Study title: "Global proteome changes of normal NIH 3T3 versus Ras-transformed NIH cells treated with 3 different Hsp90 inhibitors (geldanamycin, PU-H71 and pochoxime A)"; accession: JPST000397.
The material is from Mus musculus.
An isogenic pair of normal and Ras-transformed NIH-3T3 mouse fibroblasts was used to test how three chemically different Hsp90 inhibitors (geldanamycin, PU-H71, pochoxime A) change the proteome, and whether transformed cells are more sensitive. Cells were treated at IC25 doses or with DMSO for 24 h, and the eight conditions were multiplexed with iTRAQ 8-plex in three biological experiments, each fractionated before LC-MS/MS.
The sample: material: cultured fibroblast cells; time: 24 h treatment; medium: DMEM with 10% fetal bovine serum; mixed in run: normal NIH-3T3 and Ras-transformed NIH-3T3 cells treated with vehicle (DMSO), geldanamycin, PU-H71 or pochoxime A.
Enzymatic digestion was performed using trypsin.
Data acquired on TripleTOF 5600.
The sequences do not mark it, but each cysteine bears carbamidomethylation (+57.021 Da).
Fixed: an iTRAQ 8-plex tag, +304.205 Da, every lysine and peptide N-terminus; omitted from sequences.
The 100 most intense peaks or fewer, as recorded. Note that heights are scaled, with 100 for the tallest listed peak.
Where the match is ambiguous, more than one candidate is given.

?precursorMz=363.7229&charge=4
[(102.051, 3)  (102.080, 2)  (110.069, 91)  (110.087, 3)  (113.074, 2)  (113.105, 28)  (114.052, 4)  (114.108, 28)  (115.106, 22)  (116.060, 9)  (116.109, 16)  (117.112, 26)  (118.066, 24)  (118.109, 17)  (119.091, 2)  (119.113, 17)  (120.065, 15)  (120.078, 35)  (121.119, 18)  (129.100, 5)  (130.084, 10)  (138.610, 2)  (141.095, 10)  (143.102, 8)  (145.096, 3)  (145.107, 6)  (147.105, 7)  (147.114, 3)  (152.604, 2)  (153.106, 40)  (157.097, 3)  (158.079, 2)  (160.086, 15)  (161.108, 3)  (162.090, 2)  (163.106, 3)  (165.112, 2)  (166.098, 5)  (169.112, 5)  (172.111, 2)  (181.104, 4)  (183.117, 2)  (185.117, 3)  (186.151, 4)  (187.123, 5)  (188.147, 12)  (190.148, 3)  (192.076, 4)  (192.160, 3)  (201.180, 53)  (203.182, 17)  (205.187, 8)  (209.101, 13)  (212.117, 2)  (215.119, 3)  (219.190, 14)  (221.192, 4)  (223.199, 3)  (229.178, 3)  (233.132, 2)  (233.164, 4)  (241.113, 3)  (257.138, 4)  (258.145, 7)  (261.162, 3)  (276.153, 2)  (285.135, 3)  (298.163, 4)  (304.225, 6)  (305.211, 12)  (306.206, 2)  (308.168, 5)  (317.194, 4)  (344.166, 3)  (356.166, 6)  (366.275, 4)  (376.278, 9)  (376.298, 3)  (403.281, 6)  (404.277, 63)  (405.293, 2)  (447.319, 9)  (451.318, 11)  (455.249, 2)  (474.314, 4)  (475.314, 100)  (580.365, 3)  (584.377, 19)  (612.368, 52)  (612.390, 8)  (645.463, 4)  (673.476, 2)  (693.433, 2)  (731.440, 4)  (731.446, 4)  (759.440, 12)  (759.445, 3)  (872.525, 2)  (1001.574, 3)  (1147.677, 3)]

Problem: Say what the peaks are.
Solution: 451.318 (y1), 580.365 (y2), 693.433 (y3), 404.277 (b1), 475.314 (b2), 612.368 (b3), 759.445 (b4), 872.525 (b5), 1001.574 (b6), 376.278 (a1), 447.319 (a2), 584.377 (a3), 731.446 (a4), 209.101 (internal AH), 257.138 (internal HF-CO), 285.135 (internal HF), 110.069 (H immonium), 305.211 (whole tag), 113.105 (reporter), 114.108 (reporter), 115.106 (reporter), 116.109 (reporter), 117.112 (reporter), 118.109 (reporter), 119.113 (reporter), 121.119 (reporter)

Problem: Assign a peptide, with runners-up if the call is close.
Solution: VAHFLEK, probability 98%

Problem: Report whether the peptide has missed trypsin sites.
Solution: There are none.

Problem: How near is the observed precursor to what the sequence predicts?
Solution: From the calculated m/z, 363.7262, an error of -9.1 ppm follows.

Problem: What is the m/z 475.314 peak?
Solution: m/z 475.314 is assigned as b2, that is, the first 2 residues (VA), charge 1+.

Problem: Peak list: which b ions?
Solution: b1, b2, b3, b4, b5 and b6.